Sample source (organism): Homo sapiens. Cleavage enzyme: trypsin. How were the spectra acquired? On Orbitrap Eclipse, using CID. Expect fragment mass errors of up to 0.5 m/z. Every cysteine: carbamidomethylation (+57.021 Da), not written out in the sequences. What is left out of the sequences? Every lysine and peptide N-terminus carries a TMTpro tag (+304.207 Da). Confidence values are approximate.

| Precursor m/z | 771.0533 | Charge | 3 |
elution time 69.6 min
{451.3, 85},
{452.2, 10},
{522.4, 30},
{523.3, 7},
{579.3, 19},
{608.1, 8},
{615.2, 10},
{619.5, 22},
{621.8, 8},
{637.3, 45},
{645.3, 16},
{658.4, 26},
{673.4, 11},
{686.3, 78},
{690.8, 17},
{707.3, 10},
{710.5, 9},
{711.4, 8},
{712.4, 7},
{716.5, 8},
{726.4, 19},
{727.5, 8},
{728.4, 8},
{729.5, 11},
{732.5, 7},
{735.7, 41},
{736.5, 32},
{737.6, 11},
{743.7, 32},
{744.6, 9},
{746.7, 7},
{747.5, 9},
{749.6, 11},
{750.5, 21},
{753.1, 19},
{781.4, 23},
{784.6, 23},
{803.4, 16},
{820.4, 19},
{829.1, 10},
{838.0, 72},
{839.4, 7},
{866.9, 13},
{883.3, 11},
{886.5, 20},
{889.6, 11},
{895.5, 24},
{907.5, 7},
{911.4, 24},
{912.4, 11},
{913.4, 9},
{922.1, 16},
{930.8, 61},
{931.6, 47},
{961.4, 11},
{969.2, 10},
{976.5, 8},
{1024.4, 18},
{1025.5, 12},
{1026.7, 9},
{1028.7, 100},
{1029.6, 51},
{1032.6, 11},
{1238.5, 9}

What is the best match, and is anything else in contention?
{"CLELSDDTCYLDAK": "confident"}

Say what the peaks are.
451.3 is y(1), 522.4 is y(2), 637.3 is y(3), 750.5 is y(4), 645.3 is y(8)++, 746.7 is y(10)++, 707.3 is b(3), 820.4 is b(4), 907.5 is b(5), 781.4 is b(10)++, 838.0 is b(11)++, 930.8 is b(13)++, 732.5 is y(4)-H2O, 690.8 is b(9)-H2O++, 829.1 is b(11)-H2O++, 886.5 is b(12)-H2O++, 922.1 is b(13)-H2O++, 895.5 is b(12)++ or y(5)-H2O, 452.2 is y(1) iso1, 523.3 is y(2) iso1